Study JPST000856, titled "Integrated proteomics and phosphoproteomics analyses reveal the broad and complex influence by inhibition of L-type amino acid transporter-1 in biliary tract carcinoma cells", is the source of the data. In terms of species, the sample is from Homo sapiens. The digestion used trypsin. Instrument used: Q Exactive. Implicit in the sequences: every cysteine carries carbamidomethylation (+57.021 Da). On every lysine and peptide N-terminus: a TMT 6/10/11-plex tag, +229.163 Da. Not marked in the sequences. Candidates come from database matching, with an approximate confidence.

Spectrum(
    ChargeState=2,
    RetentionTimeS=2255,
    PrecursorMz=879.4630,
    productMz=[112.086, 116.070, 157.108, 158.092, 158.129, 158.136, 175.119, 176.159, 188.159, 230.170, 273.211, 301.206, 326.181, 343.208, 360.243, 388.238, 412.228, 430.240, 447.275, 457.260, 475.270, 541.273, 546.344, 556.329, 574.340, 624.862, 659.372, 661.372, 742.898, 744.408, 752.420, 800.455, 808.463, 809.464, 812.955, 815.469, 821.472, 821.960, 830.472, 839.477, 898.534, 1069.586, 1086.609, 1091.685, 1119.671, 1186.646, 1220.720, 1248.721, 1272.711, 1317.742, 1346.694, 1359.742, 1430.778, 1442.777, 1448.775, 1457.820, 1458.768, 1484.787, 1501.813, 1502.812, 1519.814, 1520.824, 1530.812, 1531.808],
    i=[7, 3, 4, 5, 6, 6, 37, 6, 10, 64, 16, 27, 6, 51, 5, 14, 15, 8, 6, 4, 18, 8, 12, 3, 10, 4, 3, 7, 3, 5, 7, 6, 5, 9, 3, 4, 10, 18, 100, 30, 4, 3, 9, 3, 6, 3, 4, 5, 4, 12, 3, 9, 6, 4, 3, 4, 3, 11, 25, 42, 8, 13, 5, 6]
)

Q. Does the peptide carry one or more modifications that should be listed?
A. Yes, it has phosphorylation on S9.

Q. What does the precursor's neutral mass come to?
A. 1756.911 Da, i.e. (m/z − 1.00728) × 2.

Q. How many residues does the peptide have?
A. Its length is 12 residues.

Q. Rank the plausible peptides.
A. ASSVSTKES[+79.9663]PAR
How sure: high

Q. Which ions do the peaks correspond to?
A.
175.119	y1+
343.208	y3+
301.206	b1+
388.238	b2+
475.270	b3+
574.340	b4+
661.372	b5+
1119.671	b7+
1248.721	b8+
624.862	b8++
157.108	y1-H2O+
158.092	y1-NH3+
326.181	y3-NH3+
412.228	y4-H3PO4+
541.273	y5-H3PO4+
898.534	y6-H3PO4+
1086.609	y8-H3PO4+
1272.711	y10-H3PO4+
1359.742	y11-H3PO4+
457.260	b3-H2O+
556.329	b4-H2O+
744.408	b6-H2O+
1317.742	b9-H3PO4+
659.372	b9-H3PO4++
273.211	a1+
360.243	a2+
447.275	a3+
546.344	a4+
1091.685	a7+
1220.720	a8+
830.472	parent-H3PO4++
112.086	imm R-NH3
230.170	tag ion